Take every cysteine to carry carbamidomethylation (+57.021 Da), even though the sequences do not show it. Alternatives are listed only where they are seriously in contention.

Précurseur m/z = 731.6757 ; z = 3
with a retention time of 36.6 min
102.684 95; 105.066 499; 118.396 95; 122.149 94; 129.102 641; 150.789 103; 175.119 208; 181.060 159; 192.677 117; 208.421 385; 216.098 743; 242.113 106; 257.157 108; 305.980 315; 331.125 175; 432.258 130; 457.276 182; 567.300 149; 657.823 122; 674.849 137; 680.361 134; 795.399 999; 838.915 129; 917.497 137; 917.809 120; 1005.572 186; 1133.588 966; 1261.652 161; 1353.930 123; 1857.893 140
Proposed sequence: SQDADSPGSSGAPENLTFKER (very strong)
PTMs: none
Formula: C90H141N27O37
Calculated mass: 2191.9982 Da
Intensity explained: 51%
Cleavages seen: 9 of 20
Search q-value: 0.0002
Organism: Homo sapiens
Neutral mass: 2192.005 Da
Order taken from the database: S1-Q2, A4-D5, P7-S9, G11-A12, P13-F18, K19-E20
Explained peaks: y1+ at 175.12 | b2+ at 216.10 | int SPG at 242.11 | b3+ at 331.13 | y3+ at 432.26 | y9++ at 567.30 | y12++ at 674.85 | y15++ at 795.40 | y16++ at 838.92 | y9+ at 1133.59 | y11+ at 1261.65

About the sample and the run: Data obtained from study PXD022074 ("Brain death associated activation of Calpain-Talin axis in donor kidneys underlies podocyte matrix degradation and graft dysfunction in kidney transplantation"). The specimen is from Homo sapiens. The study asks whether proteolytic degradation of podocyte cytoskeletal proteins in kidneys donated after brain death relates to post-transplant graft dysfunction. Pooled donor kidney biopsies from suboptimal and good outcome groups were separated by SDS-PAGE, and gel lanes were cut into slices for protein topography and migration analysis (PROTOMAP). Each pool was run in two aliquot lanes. Proteins were cut into peptides with trypsin. The instrument in this experiment was Q Exactive HF.